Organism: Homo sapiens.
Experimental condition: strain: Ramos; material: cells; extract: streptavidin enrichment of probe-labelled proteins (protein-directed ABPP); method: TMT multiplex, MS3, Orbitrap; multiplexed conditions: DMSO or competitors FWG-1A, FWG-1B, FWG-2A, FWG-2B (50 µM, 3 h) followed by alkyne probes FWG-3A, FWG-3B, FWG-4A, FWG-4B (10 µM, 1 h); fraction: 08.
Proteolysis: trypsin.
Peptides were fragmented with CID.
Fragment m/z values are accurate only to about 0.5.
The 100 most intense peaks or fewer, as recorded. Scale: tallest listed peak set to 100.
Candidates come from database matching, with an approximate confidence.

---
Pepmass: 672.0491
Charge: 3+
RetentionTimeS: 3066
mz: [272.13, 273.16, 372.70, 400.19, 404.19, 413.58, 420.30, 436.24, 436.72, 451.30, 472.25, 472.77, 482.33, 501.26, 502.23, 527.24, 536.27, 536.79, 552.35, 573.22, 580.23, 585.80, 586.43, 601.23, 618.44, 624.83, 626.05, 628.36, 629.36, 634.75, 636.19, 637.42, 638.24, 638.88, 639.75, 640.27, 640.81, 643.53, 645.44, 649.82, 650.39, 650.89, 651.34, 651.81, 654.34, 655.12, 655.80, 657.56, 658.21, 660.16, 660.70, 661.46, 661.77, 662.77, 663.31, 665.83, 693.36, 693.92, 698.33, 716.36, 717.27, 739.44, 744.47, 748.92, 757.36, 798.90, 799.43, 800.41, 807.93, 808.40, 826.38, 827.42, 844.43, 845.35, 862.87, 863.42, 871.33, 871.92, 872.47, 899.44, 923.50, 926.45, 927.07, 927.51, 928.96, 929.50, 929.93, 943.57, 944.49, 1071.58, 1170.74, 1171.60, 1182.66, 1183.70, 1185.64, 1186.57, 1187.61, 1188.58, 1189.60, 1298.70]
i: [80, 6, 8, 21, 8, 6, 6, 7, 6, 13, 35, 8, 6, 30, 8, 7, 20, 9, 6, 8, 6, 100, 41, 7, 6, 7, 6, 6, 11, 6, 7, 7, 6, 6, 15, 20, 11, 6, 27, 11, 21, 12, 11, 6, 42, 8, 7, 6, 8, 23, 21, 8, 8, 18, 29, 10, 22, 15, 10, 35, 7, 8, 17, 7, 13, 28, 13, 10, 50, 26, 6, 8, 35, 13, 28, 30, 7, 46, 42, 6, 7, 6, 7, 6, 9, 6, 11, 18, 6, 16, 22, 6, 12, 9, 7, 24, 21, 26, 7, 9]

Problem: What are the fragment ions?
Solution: 272.13 is y2, 400.19 is y3, 501.26 is y4, 629.36 is y5, 716.36 is y6, 844.43 is y7, 472.25 is y8^2, 404.19 is b1, 645.44 is b3, 744.47 is b4, 1170.74 is b8, 585.80 is b8^2, 1298.70 is b9, 650.39 is b9^2, 693.36 is b10^2, 757.36 is b11^2, 807.93 is b12^2, 871.92 is b13^2, 698.33 is y6-H2O, 826.38 is y7-H2O, 827.42 is y7-NH3, 628.36 is b3-NH3, 798.90 is b12-H2O^2, 536.27 is y9^2 or b7^2, 943.57 is b6 or y8, 1071.58 is y9 or b7, 502.23 is y4 isotope, 717.27 is y6 isotope, 845.35 is y7 isotope, 1171.60 is b8 isotope

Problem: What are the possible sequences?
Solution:
#1 (tmtpro)-VLQVQAQVQSQTQPR, probability 99%

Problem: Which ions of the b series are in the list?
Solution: b1, b3, b4, b8, b9, b10, b11, b12 and b13.

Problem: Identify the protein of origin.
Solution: Cip1-interacting zinc finger protein (CIZ1, Q9ULV3), residues 315 to 329.